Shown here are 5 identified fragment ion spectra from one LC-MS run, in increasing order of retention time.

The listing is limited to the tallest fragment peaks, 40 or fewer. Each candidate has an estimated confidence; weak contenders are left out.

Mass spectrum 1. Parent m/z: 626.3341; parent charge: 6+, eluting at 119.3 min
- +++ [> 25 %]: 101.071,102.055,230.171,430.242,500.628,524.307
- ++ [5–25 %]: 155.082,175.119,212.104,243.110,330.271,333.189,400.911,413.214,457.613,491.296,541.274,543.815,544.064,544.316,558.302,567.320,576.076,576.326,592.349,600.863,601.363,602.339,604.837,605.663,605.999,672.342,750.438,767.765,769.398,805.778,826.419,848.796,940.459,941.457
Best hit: (tmt)-GPARPRPAPAIGEAEDK(tmt)ENQQAANGPNQPSAR
Estimated confidence: 0.99
Precursor error: +2.7 ppm
Explained intensity: 83%
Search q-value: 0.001
Precursor neutral mass: 3751.961 Da
Peak assignments: imm Q = 101.071 | imm E = 102.055 | int. GP = 155.082 | y_1 = 175.119 | int. PN = 212.104 | whole tag = 230.171 | int. NQ = 243.110 | y_3 = 333.189 | b_10³⁺ = 400.911 | y_4-NH3 = 413.214 | y_4 = 430.242 | b_12³⁺ = 457.613 | b_13³⁺ = 500.628 | b_14³⁺ = 524.307 | y_5-NH3 = 541.274 | y_5 = 558.302 | b_15³⁺ = 567.320 | b_10-NH3²⁺ = 592.349 | b_10²⁺ = 600.863 | b_10²⁺ M+1 = 601.363 | int. EDK(tmt) = 602.339 | b_16³⁺ = 605.663 | b_16³⁺ M+1 = 605.999 | y_6 = 672.342 | b_13²⁺ = 750.438 | b_18³⁺ = 767.765 | y_7 = 769.398 | b_19³⁺ = 805.778 | y_8 = 826.419 | y_9 = 940.459 | y_9 M+1 = 941.457

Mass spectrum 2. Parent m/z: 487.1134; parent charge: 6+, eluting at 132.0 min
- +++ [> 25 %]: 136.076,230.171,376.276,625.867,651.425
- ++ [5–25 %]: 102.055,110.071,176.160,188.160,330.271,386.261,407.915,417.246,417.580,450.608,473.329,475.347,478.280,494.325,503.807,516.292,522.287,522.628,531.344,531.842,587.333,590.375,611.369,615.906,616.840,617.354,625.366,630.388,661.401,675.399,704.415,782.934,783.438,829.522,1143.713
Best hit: (tmt)-RSPSRPLPEVTDEYK(tmt)NDVK(tmt)
Estimated confidence: 0.90
Precursor error: +3.1 ppm
Explained intensity: 58%
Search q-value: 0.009
Species: Mus musculus
Precursor neutral mass: 2916.637 Da
Peak assignments: imm E = 102.055 | imm Y = 136.076 | whole tag = 230.171 | y_1 = 376.276 | b_9³⁺ = 417.246 | b_9³⁺ M+1 = 417.580 | y_2 = 475.347 | b_7-NH3²⁺ = 503.807 | b_12³⁺ = 522.287 | y_5²⁺ = 531.344 | y_5²⁺ M+1 = 531.842 | int. K(tmt)ND = 587.333 | y_3 = 590.375 | b_9²⁺ = 625.366 | b_9²⁺ M+1 = 625.867 | y_4 = 704.415 | b_12²⁺ = 782.934 | y_16³⁺ = 783.438

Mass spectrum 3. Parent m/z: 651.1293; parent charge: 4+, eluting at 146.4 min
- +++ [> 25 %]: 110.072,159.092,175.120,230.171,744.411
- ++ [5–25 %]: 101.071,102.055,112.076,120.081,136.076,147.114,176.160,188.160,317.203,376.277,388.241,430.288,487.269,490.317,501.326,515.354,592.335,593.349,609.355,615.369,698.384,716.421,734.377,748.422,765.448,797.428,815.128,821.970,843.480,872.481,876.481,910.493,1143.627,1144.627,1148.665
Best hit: (tmt)-SAINEVVTREYTINIHK(tmt)R
Estimated confidence: 0.90
Precursor error: +2.9 ppm
Explained intensity: 51%
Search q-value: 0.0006
Species: Mus musculus
Precursor neutral mass: 2600.488 Da
Peak assignments: imm E = 102.055 | imm H = 110.072 | imm Y = 136.076 | y_1 = 175.120 | whole tag = 230.171 | b_1 = 317.203 | b_2 = 388.241 | b_3 = 501.326 | y_2-NH3 = 515.354 | b_4 = 615.369 | a_5 = 716.421 | b_5 = 744.411 | y_11-NH3²⁺ = 821.970 | b_6 = 843.480 | b_14²⁺ = 910.493

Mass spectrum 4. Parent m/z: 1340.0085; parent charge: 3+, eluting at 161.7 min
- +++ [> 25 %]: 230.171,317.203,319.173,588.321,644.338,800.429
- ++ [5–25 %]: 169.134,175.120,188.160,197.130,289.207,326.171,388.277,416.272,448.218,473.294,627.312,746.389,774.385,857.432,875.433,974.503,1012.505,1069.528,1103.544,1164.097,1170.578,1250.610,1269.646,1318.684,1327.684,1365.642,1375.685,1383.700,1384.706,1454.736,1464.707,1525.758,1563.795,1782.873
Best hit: (tmt)-SVGDGETVEFDVVEGEK(tmt)GAEAANVTGPDGVPVEGSR
Estimated confidence: 0.99
Precursor error: +4.5 ppm
Explained intensity: 95%
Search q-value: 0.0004
Precursor neutral mass: 4017.004 Da
Peak assignments: int. VP-CO = 169.134 | y_1 = 175.120 | int. VP = 197.130 | whole tag = 230.171 | a_1 = 289.207 | b_1 = 317.203 | y_3 = 319.173 | int. PVE = 326.171 | a_2 = 388.277 | b_2 = 416.272 | y_4 = 448.218 | b_3 = 473.294 | b_4 = 588.321 | y_6-NH3 = 627.312 | y_6 = 644.338 | a_6 = 746.389 | b_6 = 774.385 | y_8 = 800.429 | b_7 = 875.433 | b_8 = 974.503 | y_10 = 1012.505 | y_11 = 1069.528 | b_9 = 1103.544 | y_12 = 1170.578 | b_10 = 1250.610 | y_13 = 1269.646 | y_25-NH3²⁺ = 1318.684 | b_11 = 1365.642 | y_26-H2O²⁺ = 1375.685 | y_14 = 1383.700 | y_26²⁺ = 1384.706 | y_15 = 1454.736 | b_12 = 1464.707 | y_16 = 1525.758 | y_19 = 1782.873

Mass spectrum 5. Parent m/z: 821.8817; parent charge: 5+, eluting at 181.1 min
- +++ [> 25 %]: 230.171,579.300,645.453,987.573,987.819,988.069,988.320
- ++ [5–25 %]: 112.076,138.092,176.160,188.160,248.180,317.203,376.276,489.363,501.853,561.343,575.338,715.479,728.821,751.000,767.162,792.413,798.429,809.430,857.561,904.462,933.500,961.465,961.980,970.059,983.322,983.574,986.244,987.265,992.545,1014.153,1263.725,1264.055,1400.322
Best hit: (tmt)-SFDVNK(tmt)PGC(cam)EVDDLK(tmt)GGVAGGSILK(tmt)GVLK(tmt)
Estimated confidence: 0.90
Precursor error: +2.2 ppm
Explained intensity: 44%
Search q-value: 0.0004
Precursor neutral mass: 4104.372 Da
Peak assignments: whole tag = 230.171 | b_1 = 317.203 | y_1 = 376.276 | y_2 = 489.363 | y_5²⁺ = 501.853 | b_6²⁺ = 575.338 | b_3 = 579.300 | y_4 = 645.453 | y_10²⁺ = 715.479 | y_16³⁺ = 728.821 | y_11²⁺ = 751.000 | y_17³⁺ = 767.162 | b_5 = 792.413 | y_14²⁺ = 857.561 | b_13²⁺ = 961.465 | y_23³⁺ = 986.244 | y_28³⁺ = 1263.725 | y_28³⁺ M+1 = 1264.055

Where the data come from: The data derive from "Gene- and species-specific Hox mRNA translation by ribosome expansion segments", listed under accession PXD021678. The sample derives from Mus musculus. The study asks how a stem-loop in the 5' UTR of mouse Hoxa9 mRNA recruits ribosomes through rRNA expansion segment ES9S. RNA-protein complexes were pulled down with 4xS1m-aptamer fusion RNAs (Hoxa9 elements P3 and P4 in C3H/10T1/2 cell lysate; Hoxa9 IRES180 and an unrelated viral IRES in E11.5 embryo lysate) against an aptamer-only control, and quantified by TMT 6plex. Conditions of this sample: strain: C3H/10T1/2; material: cell lysate; extract: 4xS1m aptamer RNA pulldown, RNase A eluate. Protease: trypsin. Fragment spectra were generated by HCD and measured on LTQ Orbitrap Elite.